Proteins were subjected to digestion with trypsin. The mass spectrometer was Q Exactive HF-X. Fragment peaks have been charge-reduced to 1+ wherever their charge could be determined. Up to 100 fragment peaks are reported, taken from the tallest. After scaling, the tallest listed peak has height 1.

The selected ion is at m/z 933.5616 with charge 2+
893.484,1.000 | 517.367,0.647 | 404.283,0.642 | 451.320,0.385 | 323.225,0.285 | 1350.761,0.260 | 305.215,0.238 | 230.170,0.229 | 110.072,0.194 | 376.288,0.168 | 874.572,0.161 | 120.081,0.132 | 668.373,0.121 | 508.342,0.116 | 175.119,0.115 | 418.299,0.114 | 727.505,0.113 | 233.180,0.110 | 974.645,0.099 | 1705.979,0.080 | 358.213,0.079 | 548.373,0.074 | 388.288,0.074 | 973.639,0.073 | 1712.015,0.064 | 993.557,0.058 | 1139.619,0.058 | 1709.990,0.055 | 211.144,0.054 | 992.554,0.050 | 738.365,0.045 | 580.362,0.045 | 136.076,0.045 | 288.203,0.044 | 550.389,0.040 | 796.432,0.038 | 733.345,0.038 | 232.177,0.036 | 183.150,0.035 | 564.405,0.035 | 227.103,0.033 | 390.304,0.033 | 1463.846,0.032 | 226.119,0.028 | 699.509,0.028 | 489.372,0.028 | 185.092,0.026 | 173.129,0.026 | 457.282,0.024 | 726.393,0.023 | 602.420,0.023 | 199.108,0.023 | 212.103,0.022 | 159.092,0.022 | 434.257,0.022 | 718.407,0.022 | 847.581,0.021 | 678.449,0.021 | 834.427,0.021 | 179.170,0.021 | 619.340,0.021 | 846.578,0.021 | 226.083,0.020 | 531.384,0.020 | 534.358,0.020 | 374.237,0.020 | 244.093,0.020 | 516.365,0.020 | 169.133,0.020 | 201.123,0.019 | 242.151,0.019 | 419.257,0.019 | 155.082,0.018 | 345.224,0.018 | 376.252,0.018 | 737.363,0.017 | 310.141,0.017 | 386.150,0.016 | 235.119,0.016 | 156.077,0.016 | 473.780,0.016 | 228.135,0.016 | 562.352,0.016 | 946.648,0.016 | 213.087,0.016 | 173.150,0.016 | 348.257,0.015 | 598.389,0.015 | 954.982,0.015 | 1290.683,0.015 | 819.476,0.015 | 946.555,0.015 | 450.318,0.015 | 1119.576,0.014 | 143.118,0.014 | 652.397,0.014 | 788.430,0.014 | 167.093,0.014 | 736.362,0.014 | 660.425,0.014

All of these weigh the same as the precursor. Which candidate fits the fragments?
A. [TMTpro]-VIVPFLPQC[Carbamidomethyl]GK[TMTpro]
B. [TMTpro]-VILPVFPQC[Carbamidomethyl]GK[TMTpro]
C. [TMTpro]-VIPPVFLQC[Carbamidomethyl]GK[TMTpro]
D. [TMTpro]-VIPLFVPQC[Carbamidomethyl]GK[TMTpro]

The answer is D. Looking at matched b and y ions, we get 8 for A, 10 for B, 6 for C and 12 for D.

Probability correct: 99%
Annotation: {"120.081": "imm. F", "183.150": "int. IP-CO", "211.144": "int. IP", "226.119": "int. PQ", "305.215": "tag ion", "358.213": "int. PLF", "376.288": "a1", "386.150": "int. PQC[Carbamidomethyl]", "404.283": "b1", "451.320": "y1", "457.282": "int. PLFV", "489.372": "a2", "508.342": "y2", "517.367": "b2", "668.373": "y3", "699.509": "a4", "727.505": "b4", "796.432": "y4", "846.578": "a5", "847.581": "a5 iso1", "874.572": "b5", "893.484": "y5", "973.639": "b6", "992.554": "y6", "993.557": "y6 iso1", "1139.619": "y7"}